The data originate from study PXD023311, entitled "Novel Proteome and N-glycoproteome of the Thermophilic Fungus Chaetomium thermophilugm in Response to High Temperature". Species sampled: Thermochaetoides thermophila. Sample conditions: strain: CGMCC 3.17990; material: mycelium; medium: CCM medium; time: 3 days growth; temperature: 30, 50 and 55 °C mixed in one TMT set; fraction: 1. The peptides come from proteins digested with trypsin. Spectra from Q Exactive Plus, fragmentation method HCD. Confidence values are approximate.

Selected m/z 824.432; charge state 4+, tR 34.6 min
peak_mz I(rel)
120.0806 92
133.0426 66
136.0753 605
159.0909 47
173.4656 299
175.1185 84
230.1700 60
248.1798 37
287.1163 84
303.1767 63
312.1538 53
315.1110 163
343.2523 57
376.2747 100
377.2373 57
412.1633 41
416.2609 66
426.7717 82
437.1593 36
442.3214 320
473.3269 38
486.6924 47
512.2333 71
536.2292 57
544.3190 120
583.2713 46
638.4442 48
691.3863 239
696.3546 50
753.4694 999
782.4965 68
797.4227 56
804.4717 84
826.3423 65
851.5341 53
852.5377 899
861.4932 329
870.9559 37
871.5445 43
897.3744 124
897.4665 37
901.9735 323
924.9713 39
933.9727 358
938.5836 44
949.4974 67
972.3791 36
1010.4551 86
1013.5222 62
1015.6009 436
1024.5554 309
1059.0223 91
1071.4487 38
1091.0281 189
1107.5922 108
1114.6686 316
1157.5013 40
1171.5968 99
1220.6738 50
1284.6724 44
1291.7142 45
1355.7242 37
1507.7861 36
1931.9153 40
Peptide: [TMT6plex]-IVPVDVYVPGC[Carbamidomethyl]PPTSEALM[Oxidation]YGIFQLQR
Estimated probability: 99%
Formula: C148[13C]4H237N34[15N]O42S2
Intensity explained: 79%
Protein match: NADH-ubiquinone oxidoreductase-like protein (CTHT_0046020, G0S9I6)
Residues: 190-216
Precursor neutral mass: 3293.699 Da
Residues whose order the peaks leave open: P3-V4, P9-C11, P12-A17
Fragment annotation: 753.4694 [b5]; 852.5377 [b6]; 136.0753 [imm(Y)]; 1015.6009 [b7]; 933.9727 [y16++]; 861.4932 [y7]; 901.9735 [y16-CH4SO++]; 442.3214 [b2]; 1114.6686 [b8]; 1024.5554 [y8]; 691.3863 [y5]; 1091.0281 [y19++]; 315.1110 [int. PGC[Carbamidomethyl]]; 544.3190 [y4]; 1107.5922 [y9-CH4SO]; 1171.5968 [y9]; 120.0806 [imm(F)]; 1059.0223 [y19-CH4SO++]; 175.1185 [y1]; 804.4717 [y6]; 512.2333 [int. PPTSE]; 416.2609 [y3]; 133.0426 [imm(C(cam))]; 303.1767 [y2]; 230.1700 [tag ion]; 343.2523 [b1]; 312.1538 [int. PVD]; 1220.6738 [y10-CH4SO]; 638.4442 [b4]; 583.2713 [int. PPTSEA]; 1291.7142 [y11-CH4SO]; 1284.6724 [y10]; 412.1633 [int. PGC[Carbamidomethyl]P]; 924.9713 [y16-H2O++]; 1507.7861 [y13-CH4SO]